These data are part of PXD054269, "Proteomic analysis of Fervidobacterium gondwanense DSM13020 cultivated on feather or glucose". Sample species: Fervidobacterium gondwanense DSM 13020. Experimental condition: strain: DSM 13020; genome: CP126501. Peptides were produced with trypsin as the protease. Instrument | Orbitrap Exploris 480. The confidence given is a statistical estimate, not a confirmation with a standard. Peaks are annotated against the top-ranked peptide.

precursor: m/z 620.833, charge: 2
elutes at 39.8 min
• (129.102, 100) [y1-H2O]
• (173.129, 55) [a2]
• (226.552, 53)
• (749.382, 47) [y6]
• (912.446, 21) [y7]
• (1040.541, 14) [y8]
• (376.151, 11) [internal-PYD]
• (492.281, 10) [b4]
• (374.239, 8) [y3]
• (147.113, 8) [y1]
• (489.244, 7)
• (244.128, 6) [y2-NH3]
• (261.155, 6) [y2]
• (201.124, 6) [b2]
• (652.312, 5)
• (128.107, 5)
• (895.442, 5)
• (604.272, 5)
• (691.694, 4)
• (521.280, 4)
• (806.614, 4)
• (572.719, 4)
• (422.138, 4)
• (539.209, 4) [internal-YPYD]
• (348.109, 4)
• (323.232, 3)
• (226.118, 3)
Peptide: TVKYPYDLNK 0.99
Monoisotopic mass: 1239.6499 Da; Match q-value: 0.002; Neutral mass: 1239.651 Da; Specificity: one end was not made by the enzyme; Order not fixed by the main ion series: T1-V2, P5-D7